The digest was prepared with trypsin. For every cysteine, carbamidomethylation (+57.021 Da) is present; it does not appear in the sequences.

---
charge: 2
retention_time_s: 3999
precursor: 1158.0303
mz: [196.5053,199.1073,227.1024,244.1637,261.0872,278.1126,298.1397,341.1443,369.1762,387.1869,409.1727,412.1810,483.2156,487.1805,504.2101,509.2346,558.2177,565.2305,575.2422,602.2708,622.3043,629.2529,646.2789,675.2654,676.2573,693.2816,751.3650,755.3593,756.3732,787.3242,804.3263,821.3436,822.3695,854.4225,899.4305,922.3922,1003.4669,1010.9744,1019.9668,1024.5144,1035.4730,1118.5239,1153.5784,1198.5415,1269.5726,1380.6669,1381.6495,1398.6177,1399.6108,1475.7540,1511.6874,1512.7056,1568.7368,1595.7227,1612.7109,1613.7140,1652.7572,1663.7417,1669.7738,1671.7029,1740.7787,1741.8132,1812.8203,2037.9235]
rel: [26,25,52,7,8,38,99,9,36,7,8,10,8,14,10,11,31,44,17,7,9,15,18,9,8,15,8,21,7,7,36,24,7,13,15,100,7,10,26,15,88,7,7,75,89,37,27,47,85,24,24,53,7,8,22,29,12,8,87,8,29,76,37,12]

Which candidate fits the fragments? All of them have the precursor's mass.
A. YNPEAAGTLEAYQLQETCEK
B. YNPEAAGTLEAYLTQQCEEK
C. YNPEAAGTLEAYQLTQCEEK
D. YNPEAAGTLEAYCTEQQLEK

Answer: B
Matches (b and y ions) = 12 for A, 16 for B, 14 for C and 12 for D.

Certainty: 0.99
What each peak is:
- PE-CO internal, 199.1073
- PE internal, 227.1024
- b2-NH3, 261.0872
- b2, 278.1126
- PEA internal, 298.1397
- NPE internal, 341.1443
- PEAA internal, 369.1762
- y3-H2O, 387.1869
- NPEA internal, 412.1810
- b4-NH3, 487.1805
- b4, 504.2101
- b5-NH3, 558.2177
- y4, 565.2305
- b5, 575.2422
- b6-NH3, 629.2529
- b6, 646.2789
- y5-H2O, 675.2654
- y5-NH3, 676.2573
- y5, 693.2816
- b8-NH3, 787.3242
- y6-NH3, 804.3263
- y6, 821.3436
- b9-H2O, 899.4305
- y7, 922.3922
- y18-NH3 2+, 1010.9744
- y8, 1035.4730
- y9, 1198.5415
- y10, 1269.5726
- y11, 1398.6177
- y12, 1511.6874
- y13-NH3, 1595.7227
- y14-NH3, 1652.7572
- y14, 1669.7738
- y15, 1740.7787
- y18, 2037.9235